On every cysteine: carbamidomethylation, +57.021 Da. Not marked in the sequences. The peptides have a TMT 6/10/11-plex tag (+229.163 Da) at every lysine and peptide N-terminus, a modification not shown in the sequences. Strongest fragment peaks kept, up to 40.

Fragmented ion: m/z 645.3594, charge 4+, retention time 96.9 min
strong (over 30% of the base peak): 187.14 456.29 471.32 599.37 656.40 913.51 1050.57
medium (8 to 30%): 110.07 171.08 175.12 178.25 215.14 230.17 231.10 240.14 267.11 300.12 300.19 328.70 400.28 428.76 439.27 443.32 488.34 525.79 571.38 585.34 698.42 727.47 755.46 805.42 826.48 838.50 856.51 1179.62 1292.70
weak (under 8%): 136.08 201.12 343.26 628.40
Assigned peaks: y1 +R at 175.12, y4 +PLA at 456.29, y5 +E at 585.34, y6 +I at 698.42, y7 +Q at 826.48, y8 +S at 913.51, y9 +H at 1050.57, y9++ at 525.79, y10 +E at 1179.62, y11 +L at 1292.70, y14++ +STE at 805.42, b1 +L at 343.26, b2 +G at 400.28, b3 +A at 471.32, b4 +Q at 599.37, b5 +G at 656.40, b6 +V at 755.46, b7 +T at 856.51, y4-NH3 at 439.27, b7-H2O at 838.50, a3 at 443.32, a4 at 571.38, a5 at 628.40, a6 at 727.47, internal TL-CO at 187.14, internal VT at 201.12, internal TL at 215.14, internal TE at 231.10, internal EH at 267.11, Imm-H at 110.07, cleaved tag at 230.17
Sequences that fit:
1. LGAQGVTLSTELEHSQIEPLAR: near certain
PTMs: only the fixed ones
Chemical formula: C109[13C]4H189N30[15N]O37
Calculated monoisotopic mass: 2577.3965 Da
Intensity explained: 87%
Bonds covered: 17 of 21
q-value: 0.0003
Protein's organism: Desulfitobacterium hafniense
Observed mass: 2577.408 Da
Order not shown by the fragments: S9-E11, P19-A21

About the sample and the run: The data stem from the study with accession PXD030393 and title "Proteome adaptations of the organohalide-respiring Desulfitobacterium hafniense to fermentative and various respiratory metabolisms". Organism of origin: Desulfitobacterium hafniense DCB-2. Sample details: strain: DCB-2; material: cells; extract: OFF-Gel peptide fraction; fraction: 03. The digesting enzyme was trypsin. Instrument used: Orbitrap Fusion Lumos. Fragmentation used: HCD.